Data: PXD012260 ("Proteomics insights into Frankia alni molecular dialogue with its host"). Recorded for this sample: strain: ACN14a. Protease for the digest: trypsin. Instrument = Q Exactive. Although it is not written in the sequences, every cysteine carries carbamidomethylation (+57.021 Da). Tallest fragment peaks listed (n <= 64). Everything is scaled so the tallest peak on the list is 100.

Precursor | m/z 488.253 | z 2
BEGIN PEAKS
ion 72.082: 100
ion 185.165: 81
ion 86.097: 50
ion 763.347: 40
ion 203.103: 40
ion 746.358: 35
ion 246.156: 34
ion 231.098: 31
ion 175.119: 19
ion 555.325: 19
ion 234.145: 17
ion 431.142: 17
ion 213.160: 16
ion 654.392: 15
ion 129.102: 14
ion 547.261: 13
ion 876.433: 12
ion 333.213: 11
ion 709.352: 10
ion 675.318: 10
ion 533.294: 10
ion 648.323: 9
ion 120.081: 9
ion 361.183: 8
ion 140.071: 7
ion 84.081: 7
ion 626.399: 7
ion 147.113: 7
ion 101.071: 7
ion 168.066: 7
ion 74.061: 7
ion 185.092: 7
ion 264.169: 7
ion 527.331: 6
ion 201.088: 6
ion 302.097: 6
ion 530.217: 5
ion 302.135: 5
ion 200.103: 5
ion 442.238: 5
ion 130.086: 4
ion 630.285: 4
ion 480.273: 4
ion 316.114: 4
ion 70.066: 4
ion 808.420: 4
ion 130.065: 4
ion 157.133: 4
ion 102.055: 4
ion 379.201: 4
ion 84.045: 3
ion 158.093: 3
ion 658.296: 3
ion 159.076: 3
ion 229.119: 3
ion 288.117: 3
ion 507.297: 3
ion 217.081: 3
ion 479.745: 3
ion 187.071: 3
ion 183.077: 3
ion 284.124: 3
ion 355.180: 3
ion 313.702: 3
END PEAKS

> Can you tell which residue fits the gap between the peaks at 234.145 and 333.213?
It works out to 99.068, which fits valine (V) (residue mass 99.068).

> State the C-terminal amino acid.
The residue is lysine (K).

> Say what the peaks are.
147.113 (y1 +K); 234.145 (y2 +S); 333.213 (y3 +V); 533.294 (y5 +AE); 648.323 (y6 +D); 763.347 (y7 +D); 876.433 (y8 +L); 213.160 (b2 +VL); 129.102 (y1-H2O); 130.086 (y1-NH3); 185.165 (a2); 479.745 (precursor-NH3++); 159.076 (internal DA-CO); 183.077 (internal AE-H2O); 187.071 (internal DA); 201.088 (internal AE); 229.119 (internal LD); 302.097 (internal DDA); 316.114 (internal DAE); 431.142 (internal DDAE); 72.082 (immonium V); 84.045 (immonium E-H2O); 84.081 (immonium K-NH3); 86.097 (immonium L/I); 102.055 (immonium E)

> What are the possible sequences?
VLDDAEVSK - 0.99
Likely co-fragmented peptide: TEAQWDAR, 2+, precursor 488.73. Ions: 175.119 (y1); 231.098 (b2); 246.156 (y2); 302.135 (b3); 361.183 (y3); 547.261 (y4); 675.318 (y5); 746.358 (y6)